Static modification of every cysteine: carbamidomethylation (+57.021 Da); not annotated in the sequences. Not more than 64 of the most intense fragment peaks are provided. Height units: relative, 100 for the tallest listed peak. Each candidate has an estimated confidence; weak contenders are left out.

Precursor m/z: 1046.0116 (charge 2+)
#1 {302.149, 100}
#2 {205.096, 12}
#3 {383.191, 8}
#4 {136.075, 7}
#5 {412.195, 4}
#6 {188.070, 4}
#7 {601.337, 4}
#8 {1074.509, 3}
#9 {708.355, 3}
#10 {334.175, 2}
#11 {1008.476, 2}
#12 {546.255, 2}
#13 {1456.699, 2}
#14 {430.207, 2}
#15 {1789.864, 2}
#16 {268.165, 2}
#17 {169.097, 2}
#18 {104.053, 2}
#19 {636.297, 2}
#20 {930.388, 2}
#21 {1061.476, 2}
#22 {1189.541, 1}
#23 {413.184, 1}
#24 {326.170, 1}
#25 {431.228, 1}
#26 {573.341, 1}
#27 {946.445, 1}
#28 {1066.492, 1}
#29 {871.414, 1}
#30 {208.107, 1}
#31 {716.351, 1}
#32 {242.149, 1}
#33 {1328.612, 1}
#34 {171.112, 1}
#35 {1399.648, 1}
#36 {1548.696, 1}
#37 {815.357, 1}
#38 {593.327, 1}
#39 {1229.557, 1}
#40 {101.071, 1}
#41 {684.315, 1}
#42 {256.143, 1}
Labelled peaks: y1+ (205.096), y2+ (302.149), y3+ (430.207), b2+ (171.112), b3+ (334.175), b4+ (431.228), b6+ (601.337), b17+ (1789.864), y3-H2O+ (412.195), y3-NH3+ (413.184), a6+ (573.341), int PA (169.097), int LQ (242.149), int PAV (268.165), int DPL (326.170), int PAVD (383.191), int PAVDPL (593.327), immonium Q (101.071), immonium M (104.053), immonium Y (136.075)
First choice: GIYPAVDPLDSTSTMLQPW
Confidence in the match: high, 99%
Alternative assignments: none close
Modifications: none; Formula: C95H143N21O30S; Calculated mass: 2090.0030 Da; Explained intensity: 82%; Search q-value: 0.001; Source protein: ATP synthase subunit beta, chloroplastic (atpB, P06284); Position in protein: 358-376; Observed mass: 2090.009 Da; Termini: one end was not made by the enzyme; Residues whose order the peaks leave open: G1-I2, A5-V6, D7-L16

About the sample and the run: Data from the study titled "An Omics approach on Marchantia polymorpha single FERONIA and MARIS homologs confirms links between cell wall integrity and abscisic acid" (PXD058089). The sample was sourced from Marchantia polymorpha. Sample details: run type: fraction series; material: thallus with rhizoids; pooled conditions: Tak-1, Tak-2, Mpfer-1, Mpmri-1; extract: strong cation exchange fractionation; fraction: SCX fraction 5. The proteins were cleaved with trypsin. Mass spectrometer: Q Exactive Plus. Fragmentation method: HCD.